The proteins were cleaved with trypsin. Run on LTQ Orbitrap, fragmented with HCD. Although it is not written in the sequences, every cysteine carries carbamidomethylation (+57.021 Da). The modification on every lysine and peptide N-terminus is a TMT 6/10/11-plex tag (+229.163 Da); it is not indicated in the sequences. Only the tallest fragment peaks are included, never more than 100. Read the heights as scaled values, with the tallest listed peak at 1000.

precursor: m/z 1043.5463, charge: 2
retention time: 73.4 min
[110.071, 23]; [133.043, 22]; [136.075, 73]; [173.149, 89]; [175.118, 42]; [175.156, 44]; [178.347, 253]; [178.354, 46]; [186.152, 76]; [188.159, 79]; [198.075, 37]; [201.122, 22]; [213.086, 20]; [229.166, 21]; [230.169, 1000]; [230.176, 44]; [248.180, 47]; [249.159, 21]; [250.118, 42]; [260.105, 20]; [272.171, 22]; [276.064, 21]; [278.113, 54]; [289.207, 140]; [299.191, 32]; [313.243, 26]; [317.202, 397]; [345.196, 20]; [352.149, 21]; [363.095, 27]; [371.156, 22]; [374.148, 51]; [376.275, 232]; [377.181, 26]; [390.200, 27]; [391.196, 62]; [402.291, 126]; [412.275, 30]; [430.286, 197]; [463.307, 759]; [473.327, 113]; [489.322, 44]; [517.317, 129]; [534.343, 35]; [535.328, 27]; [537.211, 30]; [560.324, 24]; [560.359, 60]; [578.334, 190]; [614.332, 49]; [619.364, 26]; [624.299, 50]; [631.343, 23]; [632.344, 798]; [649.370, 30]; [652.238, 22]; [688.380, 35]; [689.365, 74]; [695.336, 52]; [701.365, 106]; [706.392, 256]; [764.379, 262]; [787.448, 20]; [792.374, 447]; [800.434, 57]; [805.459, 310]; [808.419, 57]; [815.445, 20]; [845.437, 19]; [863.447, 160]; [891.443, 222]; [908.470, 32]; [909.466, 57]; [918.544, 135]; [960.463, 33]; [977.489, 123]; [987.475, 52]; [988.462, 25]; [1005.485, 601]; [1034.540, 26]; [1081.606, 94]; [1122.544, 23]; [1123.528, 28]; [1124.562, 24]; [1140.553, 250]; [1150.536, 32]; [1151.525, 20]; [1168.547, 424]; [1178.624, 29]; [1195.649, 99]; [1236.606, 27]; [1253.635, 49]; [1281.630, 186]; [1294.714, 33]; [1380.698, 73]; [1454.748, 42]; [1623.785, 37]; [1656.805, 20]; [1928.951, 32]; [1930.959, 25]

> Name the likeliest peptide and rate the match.
SLSDCVNYIVQDSK
ID confidence: confident, 99%

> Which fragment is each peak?
376.275	y1
463.307	y2
578.334	y3
706.392	y4
805.459	y5
918.544	y6
1081.606	y7
1195.649	y8
1294.714	y9
1454.748	y10
1656.805	y12
317.202	b1
430.286	b2
517.317	b3
632.344	b4
792.374	b5
891.443	b6
1005.485	b7
1168.547	b8
1281.630	b9
1380.698	b10
1623.785	b12
560.324	y3-H2O
688.380	y4-H2O
689.365	y4-NH3
787.448	y5-H2O
1178.624	y8-NH3
412.275	b2-H2O
614.332	b4-H2O
987.475	b7-H2O
988.462	b7-NH3
1150.536	b8-H2O
1151.525	b8-NH3
289.207	a1
402.291	a2
489.322	a3
764.379	a5
863.447	a6
977.489	a7
1140.553	a8
1253.635	a9
1034.540	precursor-H2O 2+
201.122	int LS
250.118	int NY-CO
260.105	int CV
276.064	int DC
278.113	int NY
363.095	int SDC
374.148	int CVN
377.181	int VNY
391.196	int NYI
537.211	int CVNY
133.043	C(cam) immonium
136.075	Y immonium
230.169	whole tag

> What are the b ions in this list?
b1, b2, b3, b4, b5, b6, b7, b8, b9, b10 and b12.

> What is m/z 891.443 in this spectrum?
Peak at m/z 891.443, assigned b6: the first 6 residues (SLSDCV), charge 1+.